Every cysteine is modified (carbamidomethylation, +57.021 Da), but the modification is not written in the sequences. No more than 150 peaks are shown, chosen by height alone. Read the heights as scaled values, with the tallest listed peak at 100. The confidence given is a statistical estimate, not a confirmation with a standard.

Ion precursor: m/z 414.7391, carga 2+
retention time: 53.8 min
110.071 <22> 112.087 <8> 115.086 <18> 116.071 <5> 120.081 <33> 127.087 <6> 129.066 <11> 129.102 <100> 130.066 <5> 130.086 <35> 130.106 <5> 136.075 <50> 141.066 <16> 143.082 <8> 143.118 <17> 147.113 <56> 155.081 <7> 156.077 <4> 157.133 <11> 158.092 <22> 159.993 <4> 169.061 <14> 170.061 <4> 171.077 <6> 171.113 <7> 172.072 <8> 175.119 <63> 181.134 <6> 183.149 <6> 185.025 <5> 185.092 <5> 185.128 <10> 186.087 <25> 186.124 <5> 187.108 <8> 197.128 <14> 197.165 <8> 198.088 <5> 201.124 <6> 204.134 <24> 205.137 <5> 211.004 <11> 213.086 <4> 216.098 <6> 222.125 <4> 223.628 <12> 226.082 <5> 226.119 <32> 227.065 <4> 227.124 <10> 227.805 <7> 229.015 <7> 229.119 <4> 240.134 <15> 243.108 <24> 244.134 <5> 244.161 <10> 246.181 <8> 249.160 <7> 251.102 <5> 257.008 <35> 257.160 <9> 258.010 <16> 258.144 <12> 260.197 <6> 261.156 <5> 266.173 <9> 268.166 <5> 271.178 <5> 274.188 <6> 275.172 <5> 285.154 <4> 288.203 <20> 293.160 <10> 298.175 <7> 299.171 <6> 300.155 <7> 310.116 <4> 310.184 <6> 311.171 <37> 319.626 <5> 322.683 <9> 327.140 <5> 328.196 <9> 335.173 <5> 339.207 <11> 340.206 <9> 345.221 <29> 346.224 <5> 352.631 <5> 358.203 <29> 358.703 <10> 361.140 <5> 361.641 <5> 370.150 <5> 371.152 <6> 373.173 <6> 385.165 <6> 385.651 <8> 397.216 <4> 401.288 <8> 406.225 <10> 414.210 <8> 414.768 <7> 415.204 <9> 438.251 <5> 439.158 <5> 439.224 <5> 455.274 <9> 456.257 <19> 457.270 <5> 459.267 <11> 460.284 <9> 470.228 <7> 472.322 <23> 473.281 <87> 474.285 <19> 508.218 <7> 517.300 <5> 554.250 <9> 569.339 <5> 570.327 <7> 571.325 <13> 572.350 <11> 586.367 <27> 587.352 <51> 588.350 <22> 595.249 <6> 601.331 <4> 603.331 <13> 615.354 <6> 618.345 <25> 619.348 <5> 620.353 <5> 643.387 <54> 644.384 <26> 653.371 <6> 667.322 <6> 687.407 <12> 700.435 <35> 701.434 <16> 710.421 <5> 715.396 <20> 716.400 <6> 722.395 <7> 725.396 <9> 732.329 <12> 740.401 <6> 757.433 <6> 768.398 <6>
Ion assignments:
ion	m/z
y1 +R	175.119
y2 +L	288.203
y3 +G	345.221
y4 +Q	473.281
y5 +I	586.367
y6 +G	643.387
y7 +N	757.433
b2 +AN	186.087
b3 +G	243.108
y2-NH3	271.178
y3-NH3	328.196
y4-H2O	455.274
y4-NH3	456.257
y5-NH3	569.339
y7-NH3	740.401
b2-NH3	169.061
b3-NH3	226.082
a2	158.092
parent-NH3 2+	406.225
NGI internal	285.154
GIQ internal	299.171
Imm-R-NH3	112.087
y3 isotope	346.224
y4 isotope	474.285
First choice: ANGIQGLR
Reliability: 99%
Lower-ranked matches: nothing close
Mods: none
Calculated mass: 827.4613 Da
Intensity explained: 25%
Backbone bonds with an ion: 7 of 7
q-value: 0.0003
Source protein: Insulin-degrading enzyme (Ide, Q9JHR7)
Location: 840-847
Species: Mus musculus
Measured neutral mass: 827.464 Da
Order not shown by the fragments: none

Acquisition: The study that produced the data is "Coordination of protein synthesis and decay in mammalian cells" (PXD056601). Taxon: Mus musculus. Peptides were generated by digestion with trypsin. The measurements used Orbitrap Exploris 480 as the mass spectrometer and HCD for fragmentation.